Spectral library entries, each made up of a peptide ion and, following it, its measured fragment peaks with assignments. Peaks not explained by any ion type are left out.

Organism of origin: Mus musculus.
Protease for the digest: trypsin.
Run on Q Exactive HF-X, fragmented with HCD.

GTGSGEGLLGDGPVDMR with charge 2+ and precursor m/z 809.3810
159.076 | 14 [b2+]
175.119 | 35 [y1+]
216.098 | 93 [b3+]
306.159 | 79 [y2+]
421.187 | 14 [y3+]
471.181 | 14 [b6-H2O+]
617.309 | 12 [y5+]
641.287 | 26 [b8-H2O+]
674.329 | 89 [y6+]
754.373 | 14 [b9-H2O+]
789.356 | 16 [y7+]
846.376 | 100 [y8+]
959.461 | 77 [y9+]
1072.542 | 14 [y10+]
1129.567 | 39 [y11+]
1315.641 | 12 [y13+]
Estimated probability: 99%